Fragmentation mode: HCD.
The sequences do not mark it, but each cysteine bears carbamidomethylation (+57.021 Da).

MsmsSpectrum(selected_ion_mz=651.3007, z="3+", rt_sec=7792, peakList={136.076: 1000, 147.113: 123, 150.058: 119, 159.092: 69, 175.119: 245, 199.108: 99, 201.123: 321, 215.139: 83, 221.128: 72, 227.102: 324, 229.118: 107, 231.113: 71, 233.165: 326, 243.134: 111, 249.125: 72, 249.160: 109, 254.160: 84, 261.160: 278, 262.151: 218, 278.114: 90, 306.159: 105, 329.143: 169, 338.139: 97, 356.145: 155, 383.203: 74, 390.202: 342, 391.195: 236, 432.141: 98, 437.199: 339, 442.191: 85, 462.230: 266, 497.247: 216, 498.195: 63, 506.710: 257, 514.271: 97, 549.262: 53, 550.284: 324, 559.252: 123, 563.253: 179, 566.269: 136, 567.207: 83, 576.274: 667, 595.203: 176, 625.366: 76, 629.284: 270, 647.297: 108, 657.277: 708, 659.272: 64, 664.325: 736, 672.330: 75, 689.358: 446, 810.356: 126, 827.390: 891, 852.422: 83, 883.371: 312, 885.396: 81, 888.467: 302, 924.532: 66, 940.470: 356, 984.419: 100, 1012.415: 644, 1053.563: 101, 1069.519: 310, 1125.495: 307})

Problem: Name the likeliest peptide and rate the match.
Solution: RPENCPEELYNIMMR
Confidence: secure

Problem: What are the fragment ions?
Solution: 136.076 Y immonium; 175.119 y1; 199.108 int(PE-CO); 215.139 int(EL-CO); 227.102 int(PE); 243.134 int(EL); 249.125 b4²⁺; 254.160 b2; 278.114 int(YN); 306.159 y2; 329.143 b5²⁺; 356.145 int(PEE); 383.203 b3; 391.195 int(LYN); 437.199 y3; 442.191 b7²⁺; 462.230 y7-NH3²⁺; 497.247 b4; 498.195 b8-NH3²⁺; 506.710 b8²⁺; 550.284 y4; 563.253 b9²⁺; 629.284 a5; 647.297 y5-NH3; 657.277 b5; 664.325 y5; 810.356 y6-NH3; 827.390 y6; 883.371 b7; 940.470 y7; 984.419 a8; 1012.415 b8; 1069.519 y8; 1125.495 b9